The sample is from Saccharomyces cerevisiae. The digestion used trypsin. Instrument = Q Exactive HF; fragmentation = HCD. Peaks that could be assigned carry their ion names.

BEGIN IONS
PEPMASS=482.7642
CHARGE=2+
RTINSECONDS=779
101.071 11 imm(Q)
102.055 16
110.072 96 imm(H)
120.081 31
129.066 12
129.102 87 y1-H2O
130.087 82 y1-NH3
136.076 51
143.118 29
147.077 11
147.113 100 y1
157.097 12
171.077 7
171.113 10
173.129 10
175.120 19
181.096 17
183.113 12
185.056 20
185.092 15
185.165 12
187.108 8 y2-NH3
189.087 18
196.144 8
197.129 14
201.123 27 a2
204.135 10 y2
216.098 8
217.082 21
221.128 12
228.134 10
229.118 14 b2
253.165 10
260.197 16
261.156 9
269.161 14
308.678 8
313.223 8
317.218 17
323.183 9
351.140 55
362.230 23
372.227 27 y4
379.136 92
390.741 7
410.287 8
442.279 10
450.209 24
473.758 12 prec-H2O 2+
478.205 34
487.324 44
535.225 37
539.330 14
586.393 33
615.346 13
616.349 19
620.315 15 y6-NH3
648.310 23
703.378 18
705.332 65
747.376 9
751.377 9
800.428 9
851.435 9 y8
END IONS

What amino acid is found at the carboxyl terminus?
The residue is lysine (K).

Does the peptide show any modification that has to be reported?
No, none.

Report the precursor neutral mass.
Result 963.514 Da; calc: (m/z − 1.00728) × 2.

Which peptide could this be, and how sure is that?
LDVQHPAGK [0.98]

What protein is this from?
T-complex protein 1 subunit alpha (TCP1, P12612), residues 73 to 81.